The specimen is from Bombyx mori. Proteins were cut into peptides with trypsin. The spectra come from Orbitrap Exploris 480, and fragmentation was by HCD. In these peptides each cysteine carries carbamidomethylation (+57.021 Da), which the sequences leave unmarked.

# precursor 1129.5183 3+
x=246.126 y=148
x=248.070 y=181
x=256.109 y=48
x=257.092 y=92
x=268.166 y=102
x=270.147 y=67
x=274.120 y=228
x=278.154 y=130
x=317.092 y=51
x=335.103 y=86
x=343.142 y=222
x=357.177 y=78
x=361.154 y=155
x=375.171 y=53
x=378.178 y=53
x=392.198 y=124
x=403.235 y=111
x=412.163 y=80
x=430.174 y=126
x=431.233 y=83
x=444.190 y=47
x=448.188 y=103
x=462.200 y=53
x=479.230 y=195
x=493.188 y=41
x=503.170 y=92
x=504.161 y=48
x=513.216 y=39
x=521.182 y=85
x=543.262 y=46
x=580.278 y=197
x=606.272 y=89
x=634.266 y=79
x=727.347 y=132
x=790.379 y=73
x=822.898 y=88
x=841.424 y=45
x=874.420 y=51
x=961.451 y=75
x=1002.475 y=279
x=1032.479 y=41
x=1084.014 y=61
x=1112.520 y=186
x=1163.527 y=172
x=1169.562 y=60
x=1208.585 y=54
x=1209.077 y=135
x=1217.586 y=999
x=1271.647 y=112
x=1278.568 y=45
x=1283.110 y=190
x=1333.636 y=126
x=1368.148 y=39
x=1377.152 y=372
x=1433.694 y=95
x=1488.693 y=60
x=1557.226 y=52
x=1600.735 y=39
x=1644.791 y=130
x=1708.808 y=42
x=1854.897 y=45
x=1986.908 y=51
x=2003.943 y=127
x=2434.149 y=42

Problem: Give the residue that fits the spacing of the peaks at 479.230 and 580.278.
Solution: They sit 101.048 apart, and that matches threonine (T) (residue mass 101.048).

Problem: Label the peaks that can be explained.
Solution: y2+ 278.154; y3+ 392.198; y4+ 479.230; y5+ 580.278; y6+ 727.347; y7+ 874.420; y8+ 961.451; y9+ 1032.479; y11+ 1278.568; y13+ 1488.693; y14+ 1644.791; y14++ 822.898; y17+ 2003.943; y17++ 1002.475; y18++ 1084.014; y21+ 2434.149; y21++ 1217.586; y22++ 1283.110; y23++ 1333.636; y24++ 1377.152; y25++ 1433.694; y27++ 1557.226; y28++ 1600.735; b2+ 274.120; b3+ 361.154; b4+ 521.182; b5+ 634.266; b10+ 1163.527; b19++ 1112.520; y3-NH3+ 375.171; y4-NH3+ 462.200; y17-NH3+ 1986.908; y21-H2O++ 1208.585; y21-NH3++ 1209.077; y24-H2O++ 1368.148; b2-H2O+ 256.109; b3-H2O+ 343.142; b4-H2O+ 503.170; a2+ 246.126; a4+ 493.188; a5+ 606.272; int(SC) 248.070; int(PLG) 268.166; int(SSC-H2O) 317.092; int(SSC) 335.103; int(PLGY) 431.233; int(SSCI) 448.188

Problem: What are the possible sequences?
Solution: WSSCISTMPLGYPFDRPIDMASFFTSNMK (high, 99%)